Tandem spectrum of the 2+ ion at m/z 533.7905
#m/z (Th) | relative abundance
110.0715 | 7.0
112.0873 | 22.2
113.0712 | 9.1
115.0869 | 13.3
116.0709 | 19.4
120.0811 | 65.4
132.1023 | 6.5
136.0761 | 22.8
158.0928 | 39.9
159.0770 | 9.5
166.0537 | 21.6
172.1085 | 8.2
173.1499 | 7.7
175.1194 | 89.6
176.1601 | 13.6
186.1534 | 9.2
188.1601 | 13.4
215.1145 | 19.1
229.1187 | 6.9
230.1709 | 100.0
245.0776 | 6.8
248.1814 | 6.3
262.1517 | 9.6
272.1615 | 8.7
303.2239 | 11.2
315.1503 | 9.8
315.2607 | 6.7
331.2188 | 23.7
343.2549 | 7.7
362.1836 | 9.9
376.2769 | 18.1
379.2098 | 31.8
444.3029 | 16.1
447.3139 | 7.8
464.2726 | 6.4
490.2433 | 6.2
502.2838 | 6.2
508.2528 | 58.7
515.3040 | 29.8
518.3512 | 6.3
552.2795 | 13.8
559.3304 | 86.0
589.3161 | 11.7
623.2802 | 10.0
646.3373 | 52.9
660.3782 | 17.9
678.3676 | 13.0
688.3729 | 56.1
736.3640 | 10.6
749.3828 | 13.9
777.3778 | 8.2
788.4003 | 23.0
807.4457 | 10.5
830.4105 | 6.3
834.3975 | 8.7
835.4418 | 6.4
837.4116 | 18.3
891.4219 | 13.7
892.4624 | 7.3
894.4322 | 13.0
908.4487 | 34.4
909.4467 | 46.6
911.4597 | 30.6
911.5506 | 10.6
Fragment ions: 230.1709 (cleaved tag) | 175.1194 (y(1)) | 559.3304 (b(3)) | 120.0811 (imm F) | 508.2528 (y(4)) | 688.3729 (b(4)) | 158.0928 (y(1)-17) | 379.2098 (y(3)) | 331.2188 (b(1)) | 112.0873 (imm R-17) | 215.1145 (y(2)-17) | 660.3782 (a(4)) | 444.3029 (b(2)) | 303.2239 (a(1)) | 736.3640 (y(6)) | 807.4457 (a(5)) | 623.2802 (y(5)) | 362.1836 (y(3)-17) | 892.4624 (b(6)) | 229.1187 (int. LD) | 245.0776 (int. DE) | 835.4418 (b(5)) | 490.2433 (y(4)-18)
Proposed sequence: [TMT6plex]-TLDEFGR - 99%
Modifications: a TMT 6/10/11-plex tag on the N-terminus
Elemental formula: C44[13C]4H76N11[15N]O15
Precursor mass error: +0.6 ppm
Cleavages seen: 6 of 6

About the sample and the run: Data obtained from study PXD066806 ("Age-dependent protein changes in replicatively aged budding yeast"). Species of origin: Saccharomyces cerevisiae. Digestion enzyme: trypsin. Spectra were acquired on Q Exactive.